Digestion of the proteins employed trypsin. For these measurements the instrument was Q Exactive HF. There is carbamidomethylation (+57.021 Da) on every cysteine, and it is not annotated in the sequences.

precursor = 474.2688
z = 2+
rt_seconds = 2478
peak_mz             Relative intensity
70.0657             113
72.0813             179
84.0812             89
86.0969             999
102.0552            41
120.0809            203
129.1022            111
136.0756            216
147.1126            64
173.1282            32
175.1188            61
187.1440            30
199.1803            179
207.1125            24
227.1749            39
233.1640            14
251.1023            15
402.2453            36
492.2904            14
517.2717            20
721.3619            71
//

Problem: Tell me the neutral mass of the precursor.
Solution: Applying (m/z − 1.00728) × 2 yields 946.523 Da.

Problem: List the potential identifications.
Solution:
#1 IIGFDNLR - probable

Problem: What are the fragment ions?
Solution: 86.0969: imm L/I | 120.0809: imm F | 175.1188: y1 | 199.1803: a2 | 227.1749: b2 | 402.2453: y3 | 517.2717: y4 | 721.3619: y6

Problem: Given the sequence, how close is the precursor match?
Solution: The computed m/z is 474.2691; the error is therefore -0.6 ppm.

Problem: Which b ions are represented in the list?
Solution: b2.